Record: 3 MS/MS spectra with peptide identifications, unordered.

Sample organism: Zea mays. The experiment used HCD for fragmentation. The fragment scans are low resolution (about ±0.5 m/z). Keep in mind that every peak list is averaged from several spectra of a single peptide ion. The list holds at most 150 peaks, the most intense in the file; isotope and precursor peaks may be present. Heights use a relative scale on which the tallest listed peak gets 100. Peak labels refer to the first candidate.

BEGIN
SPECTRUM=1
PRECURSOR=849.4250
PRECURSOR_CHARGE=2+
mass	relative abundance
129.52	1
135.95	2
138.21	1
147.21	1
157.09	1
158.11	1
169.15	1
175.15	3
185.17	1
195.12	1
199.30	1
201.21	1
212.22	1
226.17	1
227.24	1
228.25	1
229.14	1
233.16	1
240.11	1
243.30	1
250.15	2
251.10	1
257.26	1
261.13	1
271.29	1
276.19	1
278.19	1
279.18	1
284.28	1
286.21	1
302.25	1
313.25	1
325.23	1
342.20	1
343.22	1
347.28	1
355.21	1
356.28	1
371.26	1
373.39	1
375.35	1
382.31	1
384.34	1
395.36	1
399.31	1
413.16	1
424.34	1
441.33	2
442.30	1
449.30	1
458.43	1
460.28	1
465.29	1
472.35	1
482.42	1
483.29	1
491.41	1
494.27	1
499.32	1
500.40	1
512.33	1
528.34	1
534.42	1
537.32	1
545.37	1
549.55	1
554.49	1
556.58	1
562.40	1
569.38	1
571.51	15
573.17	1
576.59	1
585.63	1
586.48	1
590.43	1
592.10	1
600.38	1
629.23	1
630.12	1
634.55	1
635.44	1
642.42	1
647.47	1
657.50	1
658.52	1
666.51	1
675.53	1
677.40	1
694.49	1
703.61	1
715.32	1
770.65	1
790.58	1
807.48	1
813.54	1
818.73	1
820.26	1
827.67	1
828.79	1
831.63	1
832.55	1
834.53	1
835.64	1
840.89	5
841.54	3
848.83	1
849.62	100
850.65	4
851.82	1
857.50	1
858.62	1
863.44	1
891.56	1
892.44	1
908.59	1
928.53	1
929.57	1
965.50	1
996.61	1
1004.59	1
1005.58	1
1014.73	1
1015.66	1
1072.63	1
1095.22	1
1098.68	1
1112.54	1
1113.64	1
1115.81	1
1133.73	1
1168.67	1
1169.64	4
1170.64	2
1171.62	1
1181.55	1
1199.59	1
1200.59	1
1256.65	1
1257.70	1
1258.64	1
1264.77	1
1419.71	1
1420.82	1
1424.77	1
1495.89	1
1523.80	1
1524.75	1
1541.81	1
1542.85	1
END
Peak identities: 135.95 is imm Y, 175.15 is y1, 243.30 is a3, 271.29 is b3, 384.34 is y3-18, 482.42 is y4-17, 483.29 is y4-17 M+1, 499.32 is y4, 677.40 is b6-17, 694.49 is b6, 807.48 is b7, 840.89 is parent-18^2+, 908.59 is b8, 965.50 is b9, 1004.59 is y9, 1112.54 is b10, 1113.64 is b10 M+1, 1181.55 is b11-18, 1199.59 is b11, 1200.59 is b11 M+1, 1424.77 is b13, 1541.81 is y14, 1542.85 is y14 M+1
Assignment: RGGYMEITGFSPQVR (99%)
Theoretical neutral mass: 1696.8355 Da; Explained intensity: 11%; Backbone bonds with an ion: 10 of 14; Residues the ladder does not order: Y4-E6, P12-Q13

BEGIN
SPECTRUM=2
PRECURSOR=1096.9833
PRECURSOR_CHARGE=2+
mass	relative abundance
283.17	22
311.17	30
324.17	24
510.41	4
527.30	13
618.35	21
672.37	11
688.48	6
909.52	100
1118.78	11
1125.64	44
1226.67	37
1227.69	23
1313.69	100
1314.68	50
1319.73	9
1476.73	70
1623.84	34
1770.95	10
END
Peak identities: 618.35 is y5, 688.48 is y6-17, 909.52 is y8, 1125.64 is y10, 1226.67 is y11, 1227.69 is y11 M+1, 1313.69 is y12, 1314.68 is y12 M+1, 1476.73 is y13, 1623.84 is y14, 1770.95 is y15
Assignment: VC(+57.02)YFFYSTTDGFSSQVER (90%)
Theoretical neutral mass: 2191.9521 Da; Explained intensity: 80%; Backbone bonds with an ion: 8 of 17; Species: Zea mays; Residues the ladder does not order: V1-Y3, T9-D10, G11-S13, S14-R18

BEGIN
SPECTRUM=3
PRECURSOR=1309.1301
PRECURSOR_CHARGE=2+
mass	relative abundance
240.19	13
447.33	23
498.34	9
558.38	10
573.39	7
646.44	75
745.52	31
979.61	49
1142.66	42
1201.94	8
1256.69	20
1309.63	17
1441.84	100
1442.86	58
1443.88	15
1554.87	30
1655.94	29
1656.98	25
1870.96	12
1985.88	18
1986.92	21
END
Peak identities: 447.33 is y5, 558.38 is y6-17, 646.44 is y7, 745.52 is y8, 979.61 is y10, 1142.66 is y11, 1256.69 is y25-18^2+, 1441.84 is y14, 1442.86 is y14 M+1, 1554.87 is y15, 1655.94 is y16, 1656.98 is y16 M+1, 1870.96 is y19, 1985.88 is y20, 1986.92 is y20 M+1
Assignment: SSTAWVDSGATLGELYYAVAQASGGR (90%)
Theoretical neutral mass: 2616.2456 Da; Explained intensity: 89%; Backbone bonds with an ion: 10 of 25; Residues the ladder does not order: S1-V6, S8-A10, G13-L15, Y17-A18, A20-Q21, A22-R26